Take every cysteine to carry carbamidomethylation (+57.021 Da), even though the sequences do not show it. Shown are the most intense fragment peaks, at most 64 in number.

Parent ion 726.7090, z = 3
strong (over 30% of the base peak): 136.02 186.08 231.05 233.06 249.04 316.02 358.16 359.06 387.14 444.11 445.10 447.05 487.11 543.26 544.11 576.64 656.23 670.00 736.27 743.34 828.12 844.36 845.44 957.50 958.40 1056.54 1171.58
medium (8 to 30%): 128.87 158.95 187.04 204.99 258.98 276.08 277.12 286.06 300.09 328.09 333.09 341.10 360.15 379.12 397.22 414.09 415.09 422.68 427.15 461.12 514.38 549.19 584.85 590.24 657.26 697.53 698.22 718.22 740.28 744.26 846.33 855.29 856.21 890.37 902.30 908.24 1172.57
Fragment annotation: 358.16 y3 +PNK; 543.26 y5 +GK; 656.23 y6 +L; 743.34 y7 +S; 844.36 y8 +T; 422.68 y8++; 957.50 y9 +L; 1056.54 y10 +V; 1171.58 y11 +D; 736.27 y14++ +EAV; 908.24 b8; 718.22 b13++; 341.10 y3-NH3; 258.98 b2-H2O; 444.11 b4-H2O; 445.10 b4-NH3; 890.37 b8-H2O; 249.04 a2; 744.26 y7 isotope; 845.44 y8 isotope; 958.40 y9 isotope; 1172.57 y11 isotope
Candidate sequences:
1) EFQGM[+15.9949]VEAVDVLTSLGKPNK 0.99
Modifications: oxidation on M5; Molecular formula: C95H156N24O32S; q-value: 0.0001; Measured neutral mass: 2177.105 Da

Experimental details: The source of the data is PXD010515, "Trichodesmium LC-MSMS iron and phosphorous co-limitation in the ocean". Organism: Trichodesmium erythraeum IMS101. Recorded for this sample: strain: IMS101. Protease used: trypsin. The experiment used Orbitrap Fusion as its mass spectrometer. The fragment scans are low resolution (about ±0.5 m/z).